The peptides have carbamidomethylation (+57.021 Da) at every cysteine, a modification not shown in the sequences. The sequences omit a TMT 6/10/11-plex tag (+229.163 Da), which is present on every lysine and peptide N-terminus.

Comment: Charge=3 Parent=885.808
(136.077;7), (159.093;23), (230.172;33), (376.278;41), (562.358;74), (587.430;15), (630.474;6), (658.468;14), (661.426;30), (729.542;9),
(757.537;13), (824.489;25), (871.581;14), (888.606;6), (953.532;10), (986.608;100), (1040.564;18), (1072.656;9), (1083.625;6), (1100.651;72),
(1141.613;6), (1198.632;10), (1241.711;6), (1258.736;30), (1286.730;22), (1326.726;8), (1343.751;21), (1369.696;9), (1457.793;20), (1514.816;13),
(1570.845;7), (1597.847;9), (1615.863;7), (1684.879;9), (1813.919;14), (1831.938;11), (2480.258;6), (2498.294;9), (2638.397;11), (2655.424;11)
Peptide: KAVNDNWGNGTSEYVWK
Assignment confidence: 99%
Alternative assignments: none found
PTMs: only the fixed ones | Elemental formula: C112[13C]12H186N27[15N]3O34 | Share of listed intensity explained: 94% | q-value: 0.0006 | From protein: OmpA family protein (H16_A0788, Q0KDI6) | Protein's organism: Cupriavidus necator | Neutral mass: 2654.402 Da | Order taken from the database: none
Ion assignments: 136.077 Imm-Y; 159.093 Imm-W; 230.172 intact tag; 376.278 y1; 562.358 y2; 587.430 b1; 630.474 a2; 658.468 b2; 661.426 y3; 729.542 a3; 757.537 b3; 824.489 y4; 871.581 b4; 953.532 y5; 986.608 b5; 1040.564 y6; 1072.656 a6; 1083.625 b6-NH3; 1100.651 b6; 1141.613 y7; 1198.632 y8; 1258.736 a7; 1286.730 b7; 1326.726 b8-NH3; 1343.751 b8; 1369.696 y10; 1457.793 b9; 1514.816 b10; 1597.847 b11-H2O; 1615.863 b11; 1684.879 b12-H2O; 1813.919 b13-H2O; 1831.938 b13; 2655.424 parent

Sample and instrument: This one is from Cupriavidus necator H16. The study examines how Cupriavidus necator H16 responds to nitrogen limitation, which induces PHA bioplastic production. Cells were grown 48 h in minimal gluconate medium with full or limited ammonium. They were compared by expression proteomics and by TMT-labelled thermal proteome profiling of intact cells across a heat gradient. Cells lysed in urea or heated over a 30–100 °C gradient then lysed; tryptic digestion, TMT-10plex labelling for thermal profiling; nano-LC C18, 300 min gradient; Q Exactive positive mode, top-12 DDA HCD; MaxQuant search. Sample conditions: strain: H16; material: cells. For digestion, trypsin was used. What were the spectra measured on? Q Exactive. Charge deconvolution was applied to those fragments whose charge was readable.